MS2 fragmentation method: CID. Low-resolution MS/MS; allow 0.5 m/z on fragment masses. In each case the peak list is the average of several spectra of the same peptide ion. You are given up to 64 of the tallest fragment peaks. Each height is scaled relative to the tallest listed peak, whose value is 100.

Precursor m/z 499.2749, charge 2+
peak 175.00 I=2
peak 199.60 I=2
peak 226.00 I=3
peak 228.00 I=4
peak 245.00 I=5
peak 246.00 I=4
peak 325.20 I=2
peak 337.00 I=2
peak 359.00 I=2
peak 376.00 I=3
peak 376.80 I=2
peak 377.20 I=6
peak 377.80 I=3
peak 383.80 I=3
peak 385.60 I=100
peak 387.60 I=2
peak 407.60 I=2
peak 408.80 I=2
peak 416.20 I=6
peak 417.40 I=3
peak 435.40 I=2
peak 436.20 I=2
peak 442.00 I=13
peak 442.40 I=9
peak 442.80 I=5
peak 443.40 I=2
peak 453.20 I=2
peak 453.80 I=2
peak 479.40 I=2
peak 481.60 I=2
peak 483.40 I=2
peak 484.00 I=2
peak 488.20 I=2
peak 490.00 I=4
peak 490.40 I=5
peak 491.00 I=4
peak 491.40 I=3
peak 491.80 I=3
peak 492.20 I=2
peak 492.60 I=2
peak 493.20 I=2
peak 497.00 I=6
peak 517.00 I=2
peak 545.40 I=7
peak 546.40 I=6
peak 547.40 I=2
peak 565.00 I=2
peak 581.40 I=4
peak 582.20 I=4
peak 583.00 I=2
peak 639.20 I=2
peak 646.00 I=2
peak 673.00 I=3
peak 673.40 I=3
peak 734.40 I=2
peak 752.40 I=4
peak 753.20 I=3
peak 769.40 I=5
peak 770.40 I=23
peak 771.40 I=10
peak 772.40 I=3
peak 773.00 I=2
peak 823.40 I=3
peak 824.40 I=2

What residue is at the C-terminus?
Arginine [R].

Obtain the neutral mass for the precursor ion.
Result 996.535 Da; calc: (m/z − 1.00728) × 2.

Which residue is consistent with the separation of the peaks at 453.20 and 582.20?
The difference is 129.00, which corresponds to glutamate (E), residue mass 129.04.

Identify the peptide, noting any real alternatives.
1. GGLPQEGLAR - 0.99

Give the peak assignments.
175.00  y_1
385.60  y_7 2+
416.20  y_4
436.20  b_5-NH3
442.00  y_8 2+
453.20  b_5
545.40  y_5
582.20  b_6
673.40  y_6
734.40  b_8-H2O
770.40  y_7
771.40  y_7 isotope
823.40  b_9
824.40  b_9 isotope

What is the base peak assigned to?
Peak at m/z 385.60, assigned y_7 2+: the last 7 residues (PQEGLAR), charge 2+.